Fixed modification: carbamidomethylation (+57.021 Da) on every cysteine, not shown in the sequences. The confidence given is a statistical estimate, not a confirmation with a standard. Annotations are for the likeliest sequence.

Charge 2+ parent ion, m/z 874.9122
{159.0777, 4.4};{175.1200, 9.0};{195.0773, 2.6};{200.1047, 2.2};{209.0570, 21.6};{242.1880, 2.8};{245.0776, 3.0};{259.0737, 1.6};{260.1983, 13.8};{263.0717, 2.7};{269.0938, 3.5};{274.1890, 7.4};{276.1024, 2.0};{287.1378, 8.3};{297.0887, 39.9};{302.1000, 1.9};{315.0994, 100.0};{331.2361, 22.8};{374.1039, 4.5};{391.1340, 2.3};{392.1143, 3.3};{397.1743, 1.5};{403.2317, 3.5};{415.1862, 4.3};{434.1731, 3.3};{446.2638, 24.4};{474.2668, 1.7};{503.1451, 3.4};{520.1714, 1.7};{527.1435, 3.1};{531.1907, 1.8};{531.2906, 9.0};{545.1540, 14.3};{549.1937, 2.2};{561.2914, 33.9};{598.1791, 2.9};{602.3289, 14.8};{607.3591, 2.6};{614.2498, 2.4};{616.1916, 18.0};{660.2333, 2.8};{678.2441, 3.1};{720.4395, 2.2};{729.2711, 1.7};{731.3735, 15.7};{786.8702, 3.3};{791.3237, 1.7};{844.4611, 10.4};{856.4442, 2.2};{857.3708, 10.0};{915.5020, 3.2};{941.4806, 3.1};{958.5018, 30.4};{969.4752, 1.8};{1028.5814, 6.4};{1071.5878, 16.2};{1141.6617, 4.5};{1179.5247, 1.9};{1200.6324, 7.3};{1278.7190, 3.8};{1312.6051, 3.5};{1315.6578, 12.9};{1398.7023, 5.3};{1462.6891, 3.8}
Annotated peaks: y1 at 175.1200 | y2 at 274.1890 | y3 at 403.2317 | y4 at 474.2668 | y5 at 531.2906 | y6 at 602.3289 | y7 at 731.3735 | y8 at 844.4611 | y9 at 958.5018 | y10 at 1071.5878 | y11 at 1200.6324 | y12 at 1315.6578 | y13 at 1462.6891 | b2 at 159.0777 | b3 at 287.1378 | b4 at 434.1731 | b5 at 549.1937 | b6 at 678.2441 | b7 at 791.3237 | y9-NH3 at 941.4806 | y13-CH4SO at 1398.7023 | y14-H2O 2+ at 786.8702 | b5-H2O at 531.1907 | b6-CH4SO at 614.2498 | b6-H2O at 660.2333 | internal-AGA at 200.1047 | internal-M(ox)DE-H2O at 374.1039 | internal-M(ox)DE at 392.1143 | internal-QM(ox)DE at 520.1714
Top candidate: SAQM(ox)DEINLEAGAEVR
Confidence in the match: 99%
Modified residues: oxidation on M4; Elemental formula: C70H117N21O29S; Monoisotopic mass: 1747.8047 Da; Precursor mass error: +3.0 ppm; Intensity explained: 35%; Backbone bonds with an ion: 14 of 15; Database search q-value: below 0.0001; Protein: Egg protein 80 (E5EVW0); Species: Bombyx mori; Measured neutral mass: 1747.810 Da; Order not shown by the fragments: S1-A2

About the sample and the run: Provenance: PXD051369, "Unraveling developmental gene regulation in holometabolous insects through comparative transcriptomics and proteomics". Taxonomy: Bombyx mori. Recorded for this sample: material: whole animal; time: egg, freshly laid (white); stage: egg. Digested with trypsin. Acquisition: HCD on Orbitrap Exploris 480.